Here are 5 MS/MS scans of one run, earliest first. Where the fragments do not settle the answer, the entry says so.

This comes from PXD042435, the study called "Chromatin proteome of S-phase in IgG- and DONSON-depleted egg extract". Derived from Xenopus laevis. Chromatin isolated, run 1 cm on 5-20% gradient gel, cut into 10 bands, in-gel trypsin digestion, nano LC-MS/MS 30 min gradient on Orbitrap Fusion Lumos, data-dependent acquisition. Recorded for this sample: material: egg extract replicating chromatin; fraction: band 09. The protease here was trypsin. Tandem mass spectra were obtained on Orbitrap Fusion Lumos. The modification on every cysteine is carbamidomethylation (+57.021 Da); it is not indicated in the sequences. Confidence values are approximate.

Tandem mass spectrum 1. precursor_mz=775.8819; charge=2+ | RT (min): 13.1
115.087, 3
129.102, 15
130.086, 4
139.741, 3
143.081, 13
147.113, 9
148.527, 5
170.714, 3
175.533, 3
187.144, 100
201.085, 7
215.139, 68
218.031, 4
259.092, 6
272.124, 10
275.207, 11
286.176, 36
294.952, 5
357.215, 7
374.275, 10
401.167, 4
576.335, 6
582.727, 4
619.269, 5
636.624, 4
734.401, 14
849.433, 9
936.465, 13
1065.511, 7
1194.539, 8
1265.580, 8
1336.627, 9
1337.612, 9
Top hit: TIAAEESN[+0.9840]GTSDVKK (prob. 99%)
Formula: C63H107N17O28 | Theoretical neutral mass: 1549.7471 Da | Matched intensity: 89%
Ions assigned: 187.14 a2 | 215.14 b2 | 286.18 b3 | 129.10 y1-H2O | 734.40 y7 | 143.08 internal AA | 936.47 y9 | 275.21 y2 | 374.28 y3 | 272.12 internal AAE | 147.11 y1 | 849.43 y8 | 1336.63 y13 | 1194.54 y11 | 1265.58 y12 | 201.09 internal AE | 1065.51 y10 | 357.22 b4 | 576.34 y5 | 259.09 internal EE | 401.17 internal AAEE | 130.09 y1-NH3 | 115.09 internal AA-CO

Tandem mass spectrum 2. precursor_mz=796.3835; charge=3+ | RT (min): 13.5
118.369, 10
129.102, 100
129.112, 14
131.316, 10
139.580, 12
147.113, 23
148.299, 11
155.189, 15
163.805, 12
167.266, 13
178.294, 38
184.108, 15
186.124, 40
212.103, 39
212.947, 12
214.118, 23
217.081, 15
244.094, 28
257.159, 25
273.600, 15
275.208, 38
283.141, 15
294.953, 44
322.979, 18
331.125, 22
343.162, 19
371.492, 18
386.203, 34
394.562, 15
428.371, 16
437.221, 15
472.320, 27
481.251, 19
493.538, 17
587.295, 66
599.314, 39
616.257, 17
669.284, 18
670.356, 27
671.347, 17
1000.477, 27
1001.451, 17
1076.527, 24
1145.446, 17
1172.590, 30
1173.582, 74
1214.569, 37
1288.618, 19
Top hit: AGKENVASENVDPN[+0.9840]AEQETQKK (prob. 55%); else AGKENVASENVDPNAEQETQ[+0.9840]KK (prob. 25%); else AGKENVASENVDPNAEQ[+0.9840]ETQKK (prob. 15%)
Ions assigned, assuming the first: 129.10 y1-H2O | 1173.58 y10 | 587.30 y10++ | 599.31 b6 | 275.21 y2 | 1214.57 b12 | 386.20 b4 | 670.36 b7 | 1000.48 b10 | 257.16 b3 | 1076.53 y9 | 147.11 y1 | 331.13 internal SEN | 481.25 y8++ | 343.16 internal ENV | 1288.62 y11 | 437.22 y7-NH3++

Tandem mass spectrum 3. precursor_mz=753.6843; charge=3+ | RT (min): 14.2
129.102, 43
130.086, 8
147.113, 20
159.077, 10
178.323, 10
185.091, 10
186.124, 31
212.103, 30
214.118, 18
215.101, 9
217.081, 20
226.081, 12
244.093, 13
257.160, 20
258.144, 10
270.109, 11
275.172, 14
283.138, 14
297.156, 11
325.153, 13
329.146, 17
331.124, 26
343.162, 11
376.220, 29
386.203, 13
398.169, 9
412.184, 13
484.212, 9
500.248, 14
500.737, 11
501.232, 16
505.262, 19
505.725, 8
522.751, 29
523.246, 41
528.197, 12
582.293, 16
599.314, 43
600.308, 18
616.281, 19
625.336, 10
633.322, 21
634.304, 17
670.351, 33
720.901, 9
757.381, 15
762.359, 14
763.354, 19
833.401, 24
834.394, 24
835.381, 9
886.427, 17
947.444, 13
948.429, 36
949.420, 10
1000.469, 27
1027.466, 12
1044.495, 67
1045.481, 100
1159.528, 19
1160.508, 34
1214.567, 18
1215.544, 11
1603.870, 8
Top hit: AGKENVASENVDPN[+0.9840]AEQETQK (prob. 80%); else AGKENVASENVDPNAEQ[+0.9840]ETQK (prob. 10%)
Ions assigned, assuming the first: 1045.48 y9 | 129.10 y1-H2O | 599.31 b6 | 523.25 y9++ | 948.43 y8 | 1160.51 y10 | 670.35 b7 | 186.12 internal GK | 376.22 y3 | 1000.47 b10 | 331.12 internal SEN | 833.40 y7 | 633.32 y5 | 217.08 internal SE | 147.11 y1 | 257.16 b3 | 505.26 y4 | 214.12 internal NV | 1214.57 b12 | 886.43 b9 | 329.15 internal NVD | 582.29 b6-NH3 | 757.38 b8 | 275.17 y2 | 762.36 y6 | 500.25 b5 | 325.15 internal ENV-H2O | 386.20 b4 | 244.09 internal EN | 1027.47 y9-H2O | 226.08 internal EN-H2O | 343.16 internal ENV | 500.74 b10++ | 159.08 internal AS | 258.14 y2-NH3 | 185.09 b4-NH3++ | 215.10 internal VD | 130.09 y1-NH3

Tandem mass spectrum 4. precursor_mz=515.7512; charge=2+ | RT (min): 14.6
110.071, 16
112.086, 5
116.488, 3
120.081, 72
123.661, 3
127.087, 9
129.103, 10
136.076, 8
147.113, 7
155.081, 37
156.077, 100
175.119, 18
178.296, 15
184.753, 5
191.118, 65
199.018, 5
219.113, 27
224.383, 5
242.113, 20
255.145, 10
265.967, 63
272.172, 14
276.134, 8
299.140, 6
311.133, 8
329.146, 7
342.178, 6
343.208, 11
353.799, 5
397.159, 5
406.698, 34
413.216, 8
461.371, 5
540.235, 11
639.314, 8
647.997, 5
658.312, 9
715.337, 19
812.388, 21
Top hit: FAPGSSAASVH (prob. 99%)
Formula: C45H67N13O15 | Theoretical neutral mass: 1029.4880 Da | Matched intensity: 66%
Ions assigned: 156.08 y1 | 120.08 imm F | 191.12 a2 | 155.08 internal PG | 406.70 y9++ | 219.11 b2 | 812.39 y9 | 242.11 internal PGS | 715.34 y8 | 110.07 imm H | 255.15 y2 | 127.09 internal PG-CO | 658.31 y7 | 413.22 y4 | 329.15 internal PGSS | 342.18 y3

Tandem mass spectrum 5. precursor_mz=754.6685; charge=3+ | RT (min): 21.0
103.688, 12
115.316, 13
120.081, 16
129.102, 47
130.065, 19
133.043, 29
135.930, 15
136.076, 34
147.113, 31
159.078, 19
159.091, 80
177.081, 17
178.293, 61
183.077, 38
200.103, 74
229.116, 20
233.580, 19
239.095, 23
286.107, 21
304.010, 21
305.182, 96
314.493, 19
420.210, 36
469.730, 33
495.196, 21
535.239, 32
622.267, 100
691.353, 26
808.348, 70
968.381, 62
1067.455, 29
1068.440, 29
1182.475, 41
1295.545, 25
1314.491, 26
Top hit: AQQM[+15.9949]HTGPVLDVCWSDDGTK selected as M+1 (prob. 90%)
Formula: C94H145N27O34S2 | Theoretical neutral mass: 2259.9889 Da | Matched intensity: 66% | Source protein: Rae1 protein homolog (XELAEV_18043499mg, A0A974H2F2) | Organism: Xenopus laevis
Ions assigned: 622.27 y6 | 305.18 y3 | 159.09 imm W | 200.10 b2 | 808.35 y7 | 968.38 y8 | 129.10 y1-H2O | 1182.48 y10 | 183.08 b2-NH3 | 420.21 y4 | 535.24 y5 | 147.11 y1 | 133.04 imm C(cam) | 1067.46 y9 | 1295.55 y11 | 229.12 internal LD | 159.08 internal TG